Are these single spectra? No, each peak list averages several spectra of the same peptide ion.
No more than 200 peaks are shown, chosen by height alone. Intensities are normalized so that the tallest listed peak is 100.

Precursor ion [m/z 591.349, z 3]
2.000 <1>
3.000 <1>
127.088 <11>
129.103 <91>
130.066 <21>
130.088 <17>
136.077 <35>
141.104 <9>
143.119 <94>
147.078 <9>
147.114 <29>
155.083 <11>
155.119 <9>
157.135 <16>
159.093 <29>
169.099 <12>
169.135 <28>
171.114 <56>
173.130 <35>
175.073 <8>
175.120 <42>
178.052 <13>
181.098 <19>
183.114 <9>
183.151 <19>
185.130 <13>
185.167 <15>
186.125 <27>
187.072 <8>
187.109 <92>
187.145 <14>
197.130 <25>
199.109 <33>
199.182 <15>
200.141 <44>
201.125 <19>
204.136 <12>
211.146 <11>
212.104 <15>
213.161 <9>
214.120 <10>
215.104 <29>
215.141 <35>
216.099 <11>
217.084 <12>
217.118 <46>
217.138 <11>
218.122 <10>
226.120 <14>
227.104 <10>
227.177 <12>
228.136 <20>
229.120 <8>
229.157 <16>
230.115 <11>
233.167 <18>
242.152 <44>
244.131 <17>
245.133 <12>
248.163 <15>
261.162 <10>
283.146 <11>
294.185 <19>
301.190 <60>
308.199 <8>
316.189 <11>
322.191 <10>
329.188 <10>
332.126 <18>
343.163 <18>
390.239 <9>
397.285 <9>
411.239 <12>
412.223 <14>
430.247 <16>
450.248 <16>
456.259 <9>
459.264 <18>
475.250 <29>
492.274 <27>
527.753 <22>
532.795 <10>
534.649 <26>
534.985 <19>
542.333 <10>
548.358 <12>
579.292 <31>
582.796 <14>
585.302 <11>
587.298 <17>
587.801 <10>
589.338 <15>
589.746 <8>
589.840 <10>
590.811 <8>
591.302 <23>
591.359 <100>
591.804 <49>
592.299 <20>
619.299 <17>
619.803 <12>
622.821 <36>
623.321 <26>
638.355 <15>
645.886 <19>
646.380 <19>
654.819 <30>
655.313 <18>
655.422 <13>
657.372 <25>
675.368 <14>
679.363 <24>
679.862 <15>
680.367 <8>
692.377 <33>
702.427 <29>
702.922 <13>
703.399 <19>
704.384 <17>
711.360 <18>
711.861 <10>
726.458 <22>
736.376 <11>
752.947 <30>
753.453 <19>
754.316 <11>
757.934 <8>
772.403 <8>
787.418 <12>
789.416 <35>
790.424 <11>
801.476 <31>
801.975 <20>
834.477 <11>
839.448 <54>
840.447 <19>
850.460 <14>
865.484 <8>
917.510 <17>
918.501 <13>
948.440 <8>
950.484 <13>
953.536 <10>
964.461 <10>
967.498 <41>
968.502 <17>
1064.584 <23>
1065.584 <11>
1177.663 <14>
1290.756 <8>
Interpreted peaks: {"129.10": "y1-H2O", "130.09": "y1-NH3", "143.12": "a2", "147.11": "y1", "171.11": "b2", "187.11": "y4-NH3++", "226.12": "int. AAT-H2O", "242.15": "int. VAA", "244.13": "int. AAT", "248.16": "y2", "301.19": "y3-H2O", "329.19": "y7-H2O++", "390.24": "y4", "459.26": "y9++", "532.80": "y10++", "534.65": "y15+++", "534.99": "y15+++ iso1", "589.34": "y11++", "589.84": "y11++ iso1", "591.36": "p+++", "645.89": "y12++", "646.38": "y12++ iso1", "675.37": "y7", "702.43": "y13++", "702.92": "y13++ iso1", "752.95": "y14++", "753.45": "y14++ iso1", "789.42": "y8", "790.42": "y8 iso1", "801.48": "y15++", "801.98": "y15++ iso1", "917.51": "y9", "918.50": "y9 iso1", "1064.58": "y10", "1065.58": "y10 iso1", "1177.66": "y11", "1290.76": "y12"}
Matches:
1. GIPTLLLFKNGEVAATK | 0.99
Chemical formula: C82H138N20O23
Intensity explained: 35%
Bond coverage: 12 of 16
Protein match: Thioredoxin 1 (trxA, P0AA25)
Location: 75-91
Species: Escherichia coli
Residues the ladder does not order: G1-I2, G11-V13

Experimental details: Species of origin: Escherichia coli. Fragmentation technique: HCD.